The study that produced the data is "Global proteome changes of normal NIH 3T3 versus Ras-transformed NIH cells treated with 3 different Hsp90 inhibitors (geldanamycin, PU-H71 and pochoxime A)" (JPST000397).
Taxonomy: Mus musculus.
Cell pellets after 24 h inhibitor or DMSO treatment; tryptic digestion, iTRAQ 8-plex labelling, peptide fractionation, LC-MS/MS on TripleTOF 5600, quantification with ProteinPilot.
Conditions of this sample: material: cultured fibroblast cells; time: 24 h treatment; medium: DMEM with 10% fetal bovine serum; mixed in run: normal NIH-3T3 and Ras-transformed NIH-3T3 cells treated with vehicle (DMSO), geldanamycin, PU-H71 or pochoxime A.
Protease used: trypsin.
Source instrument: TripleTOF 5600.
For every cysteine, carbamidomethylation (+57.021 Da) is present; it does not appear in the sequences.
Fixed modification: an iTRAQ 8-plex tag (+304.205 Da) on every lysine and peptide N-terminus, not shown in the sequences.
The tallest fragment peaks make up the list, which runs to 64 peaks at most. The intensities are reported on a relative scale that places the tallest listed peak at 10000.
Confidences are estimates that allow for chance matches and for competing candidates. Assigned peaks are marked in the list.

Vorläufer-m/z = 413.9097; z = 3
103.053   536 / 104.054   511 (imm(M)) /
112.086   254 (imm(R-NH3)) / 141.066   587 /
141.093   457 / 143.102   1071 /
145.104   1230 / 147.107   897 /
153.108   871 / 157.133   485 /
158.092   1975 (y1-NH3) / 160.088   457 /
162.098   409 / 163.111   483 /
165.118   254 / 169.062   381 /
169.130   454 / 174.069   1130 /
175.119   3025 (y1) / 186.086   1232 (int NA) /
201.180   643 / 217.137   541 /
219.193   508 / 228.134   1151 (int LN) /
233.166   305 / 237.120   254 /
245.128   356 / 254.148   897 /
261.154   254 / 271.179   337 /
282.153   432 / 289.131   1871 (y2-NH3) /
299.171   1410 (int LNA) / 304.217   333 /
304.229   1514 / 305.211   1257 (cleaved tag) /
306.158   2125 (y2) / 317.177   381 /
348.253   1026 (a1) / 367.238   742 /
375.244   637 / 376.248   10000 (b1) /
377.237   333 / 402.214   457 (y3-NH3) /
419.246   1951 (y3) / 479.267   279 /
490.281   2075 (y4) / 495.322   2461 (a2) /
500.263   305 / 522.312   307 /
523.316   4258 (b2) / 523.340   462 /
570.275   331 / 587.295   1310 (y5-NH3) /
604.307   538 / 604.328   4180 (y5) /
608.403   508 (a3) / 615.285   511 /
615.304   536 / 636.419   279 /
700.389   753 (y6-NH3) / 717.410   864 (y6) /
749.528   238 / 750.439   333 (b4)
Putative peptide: AFLNAIMR
Confidence: 99%
Alternatives: none in contention
Modifications: only the fixed ones | Bonds covered: 7 of 7 | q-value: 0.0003 | Precursor neutral mass: 1238.707 Da | Stretches of unproven order: none